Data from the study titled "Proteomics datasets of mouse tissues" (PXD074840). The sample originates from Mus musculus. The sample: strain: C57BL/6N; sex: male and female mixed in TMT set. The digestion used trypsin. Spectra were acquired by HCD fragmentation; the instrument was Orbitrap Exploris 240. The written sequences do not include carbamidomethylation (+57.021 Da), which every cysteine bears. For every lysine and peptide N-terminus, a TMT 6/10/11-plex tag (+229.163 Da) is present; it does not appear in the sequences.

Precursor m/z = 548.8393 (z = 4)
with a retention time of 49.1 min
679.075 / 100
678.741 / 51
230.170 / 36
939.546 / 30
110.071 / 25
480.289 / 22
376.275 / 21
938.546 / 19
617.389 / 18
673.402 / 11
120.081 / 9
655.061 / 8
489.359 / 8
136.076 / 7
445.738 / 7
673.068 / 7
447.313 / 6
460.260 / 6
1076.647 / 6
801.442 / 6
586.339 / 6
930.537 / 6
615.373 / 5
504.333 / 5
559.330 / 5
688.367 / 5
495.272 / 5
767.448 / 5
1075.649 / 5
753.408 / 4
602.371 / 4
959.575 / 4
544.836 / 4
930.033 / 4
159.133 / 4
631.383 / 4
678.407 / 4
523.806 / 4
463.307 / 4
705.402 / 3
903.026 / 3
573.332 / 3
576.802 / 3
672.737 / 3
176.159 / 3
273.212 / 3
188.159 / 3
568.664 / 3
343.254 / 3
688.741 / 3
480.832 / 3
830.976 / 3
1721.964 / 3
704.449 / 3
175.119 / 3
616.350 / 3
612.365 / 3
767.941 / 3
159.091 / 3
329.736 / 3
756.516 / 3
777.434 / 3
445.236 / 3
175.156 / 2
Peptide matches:
1) AKWDSWNKLK (almost certain)
Mods: only the fixed ones; Monoisotopic mass: 2191.3289 Da; Precursor error: -0.4 ppm; Explained intensity: 24%; Bond coverage: 7 of 9; From protein: Acyl-CoA-binding protein (Dbi, P31786); Organism: Mus musculus; Measured neutral mass: 2191.328 Da; Stretches of unproven order: W3-D4, N7-K8
What each peak is:
| m/z | ion |
|---|---|
| 159.091 | imm. W |
| 230.170 | intact tag |
| 273.212 | a1 |
| 329.736 | b2^2 |
| 376.275 | y1 |
| 480.289 | b4^2 |
| 480.832 | y4^2 |
| 489.359 | y2 |
| 523.806 | b5^2 |
| 568.664 | b8^3 |
| 617.389 | y6^2 |
| 631.383 | y9^3 |
| 767.941 | y8^2 |
| 959.575 | b4 |